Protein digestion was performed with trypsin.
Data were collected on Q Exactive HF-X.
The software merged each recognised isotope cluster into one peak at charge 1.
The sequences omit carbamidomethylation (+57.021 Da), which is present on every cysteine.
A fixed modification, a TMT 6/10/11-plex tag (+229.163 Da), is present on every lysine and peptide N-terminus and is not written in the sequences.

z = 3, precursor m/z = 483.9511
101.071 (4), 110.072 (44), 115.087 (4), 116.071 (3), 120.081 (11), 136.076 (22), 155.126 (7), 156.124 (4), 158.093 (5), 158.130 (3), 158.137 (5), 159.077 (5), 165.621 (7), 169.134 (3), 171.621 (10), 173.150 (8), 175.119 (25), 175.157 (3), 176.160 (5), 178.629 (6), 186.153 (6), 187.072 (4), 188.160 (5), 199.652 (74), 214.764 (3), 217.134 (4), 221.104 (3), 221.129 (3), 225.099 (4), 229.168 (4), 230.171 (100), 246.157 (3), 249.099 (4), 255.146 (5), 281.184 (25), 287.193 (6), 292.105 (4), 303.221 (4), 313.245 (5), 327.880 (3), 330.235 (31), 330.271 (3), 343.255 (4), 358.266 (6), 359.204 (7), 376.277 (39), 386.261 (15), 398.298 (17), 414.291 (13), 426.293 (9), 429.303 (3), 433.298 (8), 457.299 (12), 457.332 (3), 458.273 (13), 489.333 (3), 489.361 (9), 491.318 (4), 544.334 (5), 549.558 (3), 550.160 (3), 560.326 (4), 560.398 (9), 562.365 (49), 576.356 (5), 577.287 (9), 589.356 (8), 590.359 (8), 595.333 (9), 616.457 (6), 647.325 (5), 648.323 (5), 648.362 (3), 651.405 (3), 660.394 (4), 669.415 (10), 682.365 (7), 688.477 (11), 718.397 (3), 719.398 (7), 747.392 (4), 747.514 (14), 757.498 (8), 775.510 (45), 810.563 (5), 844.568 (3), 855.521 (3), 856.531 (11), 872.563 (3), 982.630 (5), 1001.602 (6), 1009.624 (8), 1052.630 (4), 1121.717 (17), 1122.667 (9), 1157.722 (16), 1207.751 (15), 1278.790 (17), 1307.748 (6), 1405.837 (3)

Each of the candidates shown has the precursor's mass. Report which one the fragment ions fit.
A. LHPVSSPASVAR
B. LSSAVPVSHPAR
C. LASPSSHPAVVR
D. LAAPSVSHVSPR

LAAPSVSHVSPR, labeled D. The matched b and y ions number 3 for A, 3 for B, 3 for C and 9 for D.

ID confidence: 0.99
Assignments:
y1: 175.119
y3: 359.204
y4: 458.273
y5: 595.333
y6: 682.365
b1: 343.255
b2: 414.291
b5: 669.415
b7: 855.521
y1-NH3: 158.093
y2-NH3: 255.146
y4-NH3^2: 221.129
b5-H2O: 651.405
a3: 457.332
immonium H: 110.072
tag ion: 230.171